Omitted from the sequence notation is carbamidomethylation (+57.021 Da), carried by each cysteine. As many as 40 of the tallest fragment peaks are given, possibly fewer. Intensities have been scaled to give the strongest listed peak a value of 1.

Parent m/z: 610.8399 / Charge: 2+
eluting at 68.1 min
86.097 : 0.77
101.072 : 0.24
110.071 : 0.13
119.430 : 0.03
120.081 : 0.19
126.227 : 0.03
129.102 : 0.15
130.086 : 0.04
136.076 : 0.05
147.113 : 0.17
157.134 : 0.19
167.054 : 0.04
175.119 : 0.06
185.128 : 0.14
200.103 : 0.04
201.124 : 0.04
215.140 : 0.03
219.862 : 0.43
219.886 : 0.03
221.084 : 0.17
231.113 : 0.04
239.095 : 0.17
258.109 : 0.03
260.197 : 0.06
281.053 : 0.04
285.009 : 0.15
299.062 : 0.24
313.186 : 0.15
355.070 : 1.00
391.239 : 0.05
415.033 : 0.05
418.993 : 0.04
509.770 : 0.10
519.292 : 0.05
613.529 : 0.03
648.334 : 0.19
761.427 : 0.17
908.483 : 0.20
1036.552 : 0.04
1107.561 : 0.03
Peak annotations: 147.11 -> y(1) +K | 260.20 -> y(2) +L | 391.24 -> y(3) +M | 519.29 -> y(4) +Q | 648.33 -> y(5) +E | 761.43 -> y(6) +I | 908.48 -> y(7) +F | 1036.55 -> y(8) +Q | 185.13 -> b(2) +LA | 313.19 -> b(3) +Q | 129.10 -> y(1)-H2O | 130.09 -> y(1)-NH3 | 509.77 -> y(8)-H2O++ | 157.13 -> a(2) | 200.10 -> int(AQ) | 258.11 -> int(EQ) | 86.10 -> immonium L/I | 101.07 -> immonium Q | 120.08 -> immonium F
Rank 1: LAQFIEQMLK
Estimated probability: 0.99
Alternative assignments: none in contention
Chemical formula: C56H93N13O15S
Theoretical neutral mass: 1219.6635 Da
Explained intensity: 51%
Cleavages seen: 8 of 9
Order not shown by the fragments: L1-A2

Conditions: The sample was prepared from Drosophila melanogaster. Sample details: material: flight muscle. Enzymatic digestion was performed using trypsin. The measurements used Q Exactive HF as the mass spectrometer and HCD for fragmentation.